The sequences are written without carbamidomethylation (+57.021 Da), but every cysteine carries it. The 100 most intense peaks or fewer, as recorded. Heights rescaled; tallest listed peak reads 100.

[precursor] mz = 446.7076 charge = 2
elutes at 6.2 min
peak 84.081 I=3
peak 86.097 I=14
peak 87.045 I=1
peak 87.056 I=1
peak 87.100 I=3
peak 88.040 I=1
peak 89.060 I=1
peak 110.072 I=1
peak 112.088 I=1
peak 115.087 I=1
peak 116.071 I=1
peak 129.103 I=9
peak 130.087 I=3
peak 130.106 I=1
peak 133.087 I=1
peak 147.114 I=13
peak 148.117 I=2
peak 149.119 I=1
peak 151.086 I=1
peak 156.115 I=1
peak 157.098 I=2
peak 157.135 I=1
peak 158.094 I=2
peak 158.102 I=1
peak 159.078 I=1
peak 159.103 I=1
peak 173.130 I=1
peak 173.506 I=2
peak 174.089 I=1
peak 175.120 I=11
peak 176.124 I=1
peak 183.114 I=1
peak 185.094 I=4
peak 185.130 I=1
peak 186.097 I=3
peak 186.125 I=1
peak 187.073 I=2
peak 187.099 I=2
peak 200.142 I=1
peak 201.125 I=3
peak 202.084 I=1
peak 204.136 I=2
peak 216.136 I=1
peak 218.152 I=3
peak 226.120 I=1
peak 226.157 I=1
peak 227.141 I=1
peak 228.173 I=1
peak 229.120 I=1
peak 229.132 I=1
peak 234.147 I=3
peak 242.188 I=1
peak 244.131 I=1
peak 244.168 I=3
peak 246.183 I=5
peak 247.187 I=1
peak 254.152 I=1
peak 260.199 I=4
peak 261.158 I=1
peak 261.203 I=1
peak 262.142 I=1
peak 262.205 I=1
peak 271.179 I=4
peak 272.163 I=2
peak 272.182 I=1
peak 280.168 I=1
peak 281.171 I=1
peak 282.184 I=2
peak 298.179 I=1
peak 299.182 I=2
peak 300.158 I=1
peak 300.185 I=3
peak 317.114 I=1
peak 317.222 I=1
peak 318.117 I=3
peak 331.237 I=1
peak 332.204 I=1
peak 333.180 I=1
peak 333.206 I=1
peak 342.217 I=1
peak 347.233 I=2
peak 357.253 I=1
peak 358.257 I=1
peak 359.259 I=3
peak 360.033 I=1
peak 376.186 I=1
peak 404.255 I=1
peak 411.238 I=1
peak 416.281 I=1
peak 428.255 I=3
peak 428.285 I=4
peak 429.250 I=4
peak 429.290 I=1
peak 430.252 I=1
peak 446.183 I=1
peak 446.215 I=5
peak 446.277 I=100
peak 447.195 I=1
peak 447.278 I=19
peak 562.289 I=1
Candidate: NSESVDNK (prob. 90%)
Modified residues: none | Precursor mass error: +8.1 ppm | Cleavages seen: 5 of 7 | Neutral mass: 891.401 Da | Order not fixed by the main ion series: N1-S2, S4-V5
Peaks accounted for: 147.114 -> y1, 129.103 -> y1-H2O, 84.081 -> immonium K-NH3, 130.087 -> y1-NH3, 148.117 -> y1 isotope, 562.289 -> y5, 261.158 -> y2, 130.106 -> y1-H2O isotope, 87.056 -> a1, 88.040 -> immonium D, 376.186 -> y3, 174.089 -> a2, 202.084 -> b2, 244.131 -> y2-NH3

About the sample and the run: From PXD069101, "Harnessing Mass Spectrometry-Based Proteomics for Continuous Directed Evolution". The specimen is from Saccharomyces cerevisiae. Conditions of this sample: method: nano C18 LC, Orbitrap Fusion DDA, label-free. The proteins underwent trypsin digestion. Dissociation method: HCD.